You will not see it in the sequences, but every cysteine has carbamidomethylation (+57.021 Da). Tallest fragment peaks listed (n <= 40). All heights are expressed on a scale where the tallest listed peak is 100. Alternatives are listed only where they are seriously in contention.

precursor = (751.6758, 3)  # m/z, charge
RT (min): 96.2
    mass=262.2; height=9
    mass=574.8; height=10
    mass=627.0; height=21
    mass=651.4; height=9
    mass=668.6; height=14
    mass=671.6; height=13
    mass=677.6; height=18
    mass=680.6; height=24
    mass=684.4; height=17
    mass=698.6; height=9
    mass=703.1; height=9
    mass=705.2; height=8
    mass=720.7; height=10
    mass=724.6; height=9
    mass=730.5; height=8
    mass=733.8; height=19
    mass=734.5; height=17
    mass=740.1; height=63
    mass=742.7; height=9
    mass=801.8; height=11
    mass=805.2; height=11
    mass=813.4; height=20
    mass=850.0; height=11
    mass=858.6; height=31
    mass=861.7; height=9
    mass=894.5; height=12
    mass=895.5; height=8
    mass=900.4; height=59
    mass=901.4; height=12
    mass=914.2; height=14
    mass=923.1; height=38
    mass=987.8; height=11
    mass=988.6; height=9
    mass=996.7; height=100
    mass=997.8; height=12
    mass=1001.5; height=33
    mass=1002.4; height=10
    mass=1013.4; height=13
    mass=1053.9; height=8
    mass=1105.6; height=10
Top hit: FNFELKDPNFTSEENM[Oxidation]FK
Conf.: confident, 99%
PTMs: oxidation on M16 | Theoretical neutral mass: 2252.0096 Da | Intensity explained: 64% | Bond coverage: 10 of 17 | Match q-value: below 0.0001 | Source protein: Probable quinol oxidase subunit 2 (qoxA, Q99V36) | Protein positions: 279-296
Explained peaks:
996.7 → y16^2
900.4 → y7
923.1 → y15^2
1001.5 → y8
858.6 → y14^2
680.6 → y11^2
627.0 → b10^2
813.4 → y6
677.6 → b11^2
684.4 → y5
668.6 → b11-H2O^2
901.4 → y7 13C
894.5 → b7
801.8 → y13^2
574.8 → y9^2
1105.6 → b9
1002.4 → y8 13C
262.2 → b2
651.4 → b5
1053.9 → y17^2 or b17^2
895.5 → b7 13C

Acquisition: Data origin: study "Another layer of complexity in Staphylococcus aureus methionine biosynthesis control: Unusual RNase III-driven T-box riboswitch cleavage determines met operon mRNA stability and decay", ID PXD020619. The sample material stems from Staphylococcus aureus subsp. aureus str. Newman. Experimental condition: strain: Newman; material: cells; medium: chemically defined medium without methionine; treatment: methionine addition after methionine deprivation; dose: 10 mM methionine; time: 60 min after methionine addition; method: Orbitrap Elite, label-free. Cleaved with trypsin. Fragmented by CID. Expect fragment mass errors of up to 0.5 m/z.